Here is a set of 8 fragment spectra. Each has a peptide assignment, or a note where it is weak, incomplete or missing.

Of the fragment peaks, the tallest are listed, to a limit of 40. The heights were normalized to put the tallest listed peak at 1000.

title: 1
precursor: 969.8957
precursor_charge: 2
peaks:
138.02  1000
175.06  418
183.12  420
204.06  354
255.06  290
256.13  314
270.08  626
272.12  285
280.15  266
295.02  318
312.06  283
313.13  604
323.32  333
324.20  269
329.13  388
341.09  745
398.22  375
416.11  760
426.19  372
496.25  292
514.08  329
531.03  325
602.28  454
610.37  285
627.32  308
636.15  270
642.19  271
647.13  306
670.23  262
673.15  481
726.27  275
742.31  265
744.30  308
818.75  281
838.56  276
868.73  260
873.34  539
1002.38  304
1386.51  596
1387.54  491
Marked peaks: 175.06 y1, 272.12 y2, 329.13 y3, 416.11 y4, 602.28 y6, 673.15 y7, 744.30 y8, 873.34 y9, 1002.38 y10, 270.08 b3, 341.09 b4, 255.06 y2-NH3, 312.06 y3-NH3, 726.27 y8-H2O, 1386.51 y14-H3PO4, 313.13 a4, 426.19 a5, 1387.54 y14-H3PO4 iso1
First choice: (-17.03)-QGTAIGS(+79.97)EEEEAAGESGPR via the M+1 peak, 0.99
Protein's organism: Mus musculus
Neutral mass: 1937.777 Da (M+1 peak)
Order not fixed by the main ion series: Q1-T3, I5-E9, G14-E15

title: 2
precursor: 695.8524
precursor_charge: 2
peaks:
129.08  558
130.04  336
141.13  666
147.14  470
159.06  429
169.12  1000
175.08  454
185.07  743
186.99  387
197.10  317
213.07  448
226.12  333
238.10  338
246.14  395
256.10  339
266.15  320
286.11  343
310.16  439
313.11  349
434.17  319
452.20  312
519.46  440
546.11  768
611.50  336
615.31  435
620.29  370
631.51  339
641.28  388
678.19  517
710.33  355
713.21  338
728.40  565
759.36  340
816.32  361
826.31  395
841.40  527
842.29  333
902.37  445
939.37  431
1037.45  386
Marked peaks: 147.14 y1, 546.11 y5, 713.21 y6, 826.31 y7, 939.37 y8, 169.12 b2, 256.10 b3, 452.20 b5, 678.19 b7, 129.08 y1-H2O, 615.31 y6-H3PO4, 728.40 y7-H3PO4, 841.40 y8-H3PO4, 1037.45 y10-H3PO4, 238.10 b3-H2O, 434.17 b5-H2O, 141.13 a2, 842.29 y8-H3PO4 iso1
First choice: APSPVLLS(+79.97)PSSQK, 0.90
Protein's organism: Mus musculus
Neutral mass: 1389.690 Da
Order not fixed by the main ion series: A1-P2, P4-V5, P9-Q12

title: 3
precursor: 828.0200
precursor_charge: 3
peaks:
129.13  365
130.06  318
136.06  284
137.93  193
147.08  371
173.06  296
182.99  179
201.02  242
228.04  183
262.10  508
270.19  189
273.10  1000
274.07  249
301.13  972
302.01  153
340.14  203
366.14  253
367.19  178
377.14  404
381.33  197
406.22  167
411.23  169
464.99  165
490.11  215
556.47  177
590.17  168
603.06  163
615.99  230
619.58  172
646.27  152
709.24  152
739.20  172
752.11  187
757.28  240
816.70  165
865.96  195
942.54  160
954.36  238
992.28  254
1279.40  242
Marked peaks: 147.08 y1, 262.10 y2, 377.14 y3, 490.11 y4, 954.36 y8, 590.17 y10²⁺, 1279.40 y11, 464.99 y12³⁺, 301.13 b2, 865.96 b15²⁺, 129.13 y1-H2O, 942.54 y17-H3PO4²⁺, 816.70 b15-H3PO4²⁺, 273.10 a2, 992.28 b9-H3PO4 or y18-H3PO4²⁺, 136.06 immonium Y
First choice: HYTVGS(+79.97)YDSLTSHSDYVIDDK, 0.35; else HYTVGSYDS(+79.97)LTSHSDYVIDDK, 0.30; else HYT(+79.97)VGSYDSLTSHSDYVIDDK, 0.30
Positional isomers that this scan does not fully resolve.
Protein's organism: Mus musculus
Neutral mass: 2481.038 Da

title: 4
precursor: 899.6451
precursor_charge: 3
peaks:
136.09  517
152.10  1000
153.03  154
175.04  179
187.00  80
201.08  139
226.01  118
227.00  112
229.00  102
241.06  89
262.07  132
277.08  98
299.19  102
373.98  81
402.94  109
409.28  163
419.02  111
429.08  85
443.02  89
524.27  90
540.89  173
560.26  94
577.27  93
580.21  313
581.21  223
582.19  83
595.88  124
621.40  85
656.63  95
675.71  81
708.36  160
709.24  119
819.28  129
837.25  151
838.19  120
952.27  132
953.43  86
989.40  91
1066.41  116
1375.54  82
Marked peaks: none made
First choice: no peptide assigned
Neutral mass: 2695.913 Da

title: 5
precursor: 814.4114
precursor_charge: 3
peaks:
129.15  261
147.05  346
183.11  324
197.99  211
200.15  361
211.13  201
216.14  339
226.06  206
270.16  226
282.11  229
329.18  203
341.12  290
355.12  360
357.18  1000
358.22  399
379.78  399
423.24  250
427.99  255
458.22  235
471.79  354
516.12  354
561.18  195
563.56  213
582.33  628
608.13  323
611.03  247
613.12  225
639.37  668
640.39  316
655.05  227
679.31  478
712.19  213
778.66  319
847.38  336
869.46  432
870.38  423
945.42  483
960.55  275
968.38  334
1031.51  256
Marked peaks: 147.05 y1, 357.18 y3, 582.33 y6, 639.37 y7, 869.46 y9, 968.38 y10, 341.12 b3, 270.16 b5²⁺, 945.42 b9, 129.15 y1-H2O, 679.31 b7-H3PO4, 847.38 b9-H3PO4, 960.55 b10-H3PO4, 1031.51 b11-H3PO4, 640.39 y7 iso1
First choice: SPRPTS(+79.97)APAIAQSQVTEGPGAPIK via the M+1 peak, 0.65; else S(+79.97)PRPTSAPAIAQSQVTEGPGAPIK via the M+1 peak, 0.20; else SPRPT(+79.97)SAPAIAQSQVTEGPGAPIK via the M+1 peak, 0.15
Positional isomers that this scan does not fully resolve.
Protein's organism: Mus musculus
Neutral mass: 2440.212 Da (M+1 peak)

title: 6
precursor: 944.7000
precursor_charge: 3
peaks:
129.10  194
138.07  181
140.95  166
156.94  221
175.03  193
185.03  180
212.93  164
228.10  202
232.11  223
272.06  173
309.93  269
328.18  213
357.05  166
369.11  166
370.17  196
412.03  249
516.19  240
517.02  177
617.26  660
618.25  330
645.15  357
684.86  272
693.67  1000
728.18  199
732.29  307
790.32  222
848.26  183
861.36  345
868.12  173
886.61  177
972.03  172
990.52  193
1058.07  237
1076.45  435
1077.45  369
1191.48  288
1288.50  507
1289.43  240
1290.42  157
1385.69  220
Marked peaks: none made
First choice: unassigned
Neutral mass: 2831.078 Da

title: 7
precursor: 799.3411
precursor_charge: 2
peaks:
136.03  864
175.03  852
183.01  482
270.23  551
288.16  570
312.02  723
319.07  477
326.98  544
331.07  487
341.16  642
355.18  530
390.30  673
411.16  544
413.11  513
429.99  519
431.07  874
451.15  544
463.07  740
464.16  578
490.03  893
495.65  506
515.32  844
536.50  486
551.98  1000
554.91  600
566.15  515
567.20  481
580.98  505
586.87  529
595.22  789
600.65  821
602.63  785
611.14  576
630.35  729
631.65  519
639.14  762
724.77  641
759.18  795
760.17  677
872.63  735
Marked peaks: none made
First choice: no peptide assigned
Neutral mass: 1596.668 Da

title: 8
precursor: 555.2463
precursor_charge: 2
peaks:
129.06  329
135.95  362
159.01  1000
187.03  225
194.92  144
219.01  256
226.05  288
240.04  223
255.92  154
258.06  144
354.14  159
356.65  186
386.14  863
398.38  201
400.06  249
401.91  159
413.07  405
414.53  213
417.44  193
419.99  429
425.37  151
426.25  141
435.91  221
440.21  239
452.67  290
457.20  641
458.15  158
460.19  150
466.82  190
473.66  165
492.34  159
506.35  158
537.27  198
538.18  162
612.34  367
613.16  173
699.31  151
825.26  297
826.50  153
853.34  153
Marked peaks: 386.14 y4, 258.06 y5²⁺, 612.34 y6, 187.03 b2, 129.06 y1-H2O, 825.26 y9-H3PO4, 413.07 y9-H3PO4²⁺, 255.92 b3-H2O, 400.06 b5-H3PO4, 159.01 a2, 506.35 precursor-H3PO4²⁺, 613.16 y6 iso1
First choice: SVSGS(+79.97)PEPAAK, 0.60; else SVS(+79.97)GSPEPAAK, 0.30
Positional isomers that this scan does not fully resolve.
Protein's organism: Mus musculus
Neutral mass: 1108.478 Da

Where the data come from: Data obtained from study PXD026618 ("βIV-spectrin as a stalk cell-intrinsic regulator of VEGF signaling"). This one is from Mus musculus. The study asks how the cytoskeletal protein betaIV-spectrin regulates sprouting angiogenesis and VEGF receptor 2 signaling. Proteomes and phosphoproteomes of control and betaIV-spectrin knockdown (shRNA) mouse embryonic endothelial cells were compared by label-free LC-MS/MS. The measurements were made on Orbitrap Fusion Lumos. Fragment tolerance: 0.5 m/z.